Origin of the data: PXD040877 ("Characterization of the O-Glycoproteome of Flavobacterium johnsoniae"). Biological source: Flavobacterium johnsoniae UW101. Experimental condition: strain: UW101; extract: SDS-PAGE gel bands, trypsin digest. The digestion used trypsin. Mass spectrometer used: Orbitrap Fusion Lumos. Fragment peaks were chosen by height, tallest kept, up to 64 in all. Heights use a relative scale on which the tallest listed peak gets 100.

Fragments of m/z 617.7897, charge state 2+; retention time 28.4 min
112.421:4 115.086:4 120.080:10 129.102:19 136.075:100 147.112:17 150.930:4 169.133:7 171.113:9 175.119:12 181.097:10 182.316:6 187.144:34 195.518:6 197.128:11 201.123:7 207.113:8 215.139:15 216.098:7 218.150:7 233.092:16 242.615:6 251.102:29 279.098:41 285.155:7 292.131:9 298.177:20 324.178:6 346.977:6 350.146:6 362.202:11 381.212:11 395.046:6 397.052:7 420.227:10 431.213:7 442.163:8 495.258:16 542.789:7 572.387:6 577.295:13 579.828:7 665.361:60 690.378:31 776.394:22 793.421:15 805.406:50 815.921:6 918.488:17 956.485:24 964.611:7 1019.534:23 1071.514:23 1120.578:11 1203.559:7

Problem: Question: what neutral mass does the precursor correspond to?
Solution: Taking the proton mass 1.00728 off the m/z and then multiplying by 2 gives 1233.565 Da.

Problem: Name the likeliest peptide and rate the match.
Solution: {"YDYQGLNYAK": "99%"}

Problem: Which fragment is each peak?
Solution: 136.075 imm Y | 665.361 y6+ | 279.098 b2+ | 251.102 a2+ | 956.485 y8+ | 1071.514 y9+ | 776.394 y7-NH3+ | 129.102 y1-H2O+ | 147.112 y1+ | 495.258 y4+ | 793.421 y7+ | 381.212 y3+ | 292.131 internal YQ | 171.113 internal GL | 442.163 b3+ | 201.123 y2-NH3+ | 218.150 y2+ | 285.155 internal GLN
Likely co-fragmented peptide: LTTLDLSQNTK (2+), giving 215.139 b2+ | 362.202 y3+ | 577.295 y5+ | 690.378 y6+ | 805.406 y7+ | 918.488 y8+ | 1019.534 y9+ | 1120.578 y10+